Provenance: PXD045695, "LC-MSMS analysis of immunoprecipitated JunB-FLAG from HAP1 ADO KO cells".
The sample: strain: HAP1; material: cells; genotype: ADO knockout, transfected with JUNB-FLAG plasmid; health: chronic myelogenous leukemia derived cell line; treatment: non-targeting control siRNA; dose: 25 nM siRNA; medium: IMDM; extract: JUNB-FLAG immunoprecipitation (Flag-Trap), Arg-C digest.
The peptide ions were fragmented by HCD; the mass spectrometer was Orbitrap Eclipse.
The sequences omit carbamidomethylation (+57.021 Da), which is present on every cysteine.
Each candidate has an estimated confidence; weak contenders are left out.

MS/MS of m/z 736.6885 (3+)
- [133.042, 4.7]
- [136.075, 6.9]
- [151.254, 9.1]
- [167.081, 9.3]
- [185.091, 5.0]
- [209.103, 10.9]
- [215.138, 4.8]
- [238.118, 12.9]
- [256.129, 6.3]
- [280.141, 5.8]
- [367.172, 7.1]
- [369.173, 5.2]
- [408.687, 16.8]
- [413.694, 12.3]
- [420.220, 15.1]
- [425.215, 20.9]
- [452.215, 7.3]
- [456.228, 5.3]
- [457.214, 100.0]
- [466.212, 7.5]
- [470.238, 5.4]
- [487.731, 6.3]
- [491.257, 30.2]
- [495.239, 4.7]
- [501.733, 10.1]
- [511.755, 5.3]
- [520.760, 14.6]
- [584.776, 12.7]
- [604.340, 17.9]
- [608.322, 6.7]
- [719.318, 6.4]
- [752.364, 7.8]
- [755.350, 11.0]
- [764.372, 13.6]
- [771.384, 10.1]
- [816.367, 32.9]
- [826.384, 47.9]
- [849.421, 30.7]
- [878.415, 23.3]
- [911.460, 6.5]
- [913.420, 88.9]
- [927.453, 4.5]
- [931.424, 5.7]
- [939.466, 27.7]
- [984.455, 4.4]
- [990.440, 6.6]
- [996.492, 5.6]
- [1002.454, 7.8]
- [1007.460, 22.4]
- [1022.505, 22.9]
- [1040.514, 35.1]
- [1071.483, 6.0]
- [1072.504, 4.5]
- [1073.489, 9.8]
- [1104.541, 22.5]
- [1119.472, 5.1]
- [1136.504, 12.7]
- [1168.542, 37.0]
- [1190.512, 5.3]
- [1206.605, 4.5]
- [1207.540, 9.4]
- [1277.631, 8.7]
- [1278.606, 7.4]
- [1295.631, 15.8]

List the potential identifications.
- AHASPFSGALTPSAPPGPEM[Oxidation]NR (prob. 0.99)

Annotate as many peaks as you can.
y6 at 719.318, y7 at 816.367, y7²⁺ at 408.687, y8 at 913.420, y8²⁺ at 457.214, y9 at 984.455, y10 at 1071.483, y11 at 1168.542, y11²⁺ at 584.776, b2 at 209.103, b3 at 280.141, b4 at 367.172, b8 at 755.350, b9 at 826.384, b9²⁺ at 413.694, b10 at 939.466, b10²⁺ at 470.238, b11 at 1040.514, b11²⁺ at 520.760, b14 at 1295.631, y7-CH4SO at 752.364, y8-CH4SO at 849.421, y8-CH4SO²⁺ at 425.215, y11-CH4SO at 1104.541, b8-H2O²⁺ at 369.173, b11-H2O at 1022.505, b11-H2O²⁺ at 511.755, b14-H2O at 1277.631, int(SP-H2O) at 167.081, int(SP) at 185.091, int(LT) at 215.138, int(ASP-H2O) at 238.118, int(ASP) at 256.129

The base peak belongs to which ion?
m/z: 457.214 | Ion: y8²⁺ | Description: the last 8 residues (PPGPEMNR), charge 2+

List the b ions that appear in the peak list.
b2, b3, b4, b8, b9, b10, b11 and b14.

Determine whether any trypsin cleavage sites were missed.
No missed sites.